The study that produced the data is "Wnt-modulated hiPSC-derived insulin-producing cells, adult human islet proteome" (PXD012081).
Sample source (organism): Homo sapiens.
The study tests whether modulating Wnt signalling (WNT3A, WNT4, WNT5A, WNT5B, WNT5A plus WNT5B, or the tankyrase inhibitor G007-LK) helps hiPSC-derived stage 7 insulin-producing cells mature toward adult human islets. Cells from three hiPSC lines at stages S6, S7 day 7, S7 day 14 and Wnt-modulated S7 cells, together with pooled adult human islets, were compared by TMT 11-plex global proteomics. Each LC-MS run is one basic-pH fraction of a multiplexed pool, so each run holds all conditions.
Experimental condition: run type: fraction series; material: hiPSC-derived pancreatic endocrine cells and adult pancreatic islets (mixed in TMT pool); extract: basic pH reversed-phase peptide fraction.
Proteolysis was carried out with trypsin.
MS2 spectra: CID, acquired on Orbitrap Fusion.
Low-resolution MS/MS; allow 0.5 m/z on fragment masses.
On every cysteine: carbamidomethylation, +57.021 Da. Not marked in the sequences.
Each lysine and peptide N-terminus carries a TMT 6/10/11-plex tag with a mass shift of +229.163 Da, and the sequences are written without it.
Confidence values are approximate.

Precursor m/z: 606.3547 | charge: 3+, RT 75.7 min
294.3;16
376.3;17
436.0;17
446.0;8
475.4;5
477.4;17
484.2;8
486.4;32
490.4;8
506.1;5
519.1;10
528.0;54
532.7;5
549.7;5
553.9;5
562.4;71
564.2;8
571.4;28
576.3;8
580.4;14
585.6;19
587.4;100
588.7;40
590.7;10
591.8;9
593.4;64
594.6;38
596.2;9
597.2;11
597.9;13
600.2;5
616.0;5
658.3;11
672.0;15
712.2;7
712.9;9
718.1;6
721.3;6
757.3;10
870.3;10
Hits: {"NVQSVITTSAPNK": "very high"}
Molecular formula: C73[13C]8H139N19[15N]2O25
Mass error: -2.1 ppm
Bonds covered: 6 of 12
Species: Homo sapiens
Observed mass: 1816.042 Da
Order taken from the database: N1-V5, T8-A10
Explained peaks: 294.3 y3(2+) | 376.3 y1 | 436.0 b6(2+) | 477.4 b7-H2O(2+) | 486.4 b7(2+) | 490.4 y2 | 528.0 b8-H2O(2+) | 580.4 y9(2+) or b9(2+) | 587.4 y3 | 616.0 b10(2+) | 658.3 y4 or b4 | 721.3 b12(2+) | 757.3 b5 | 870.3 b6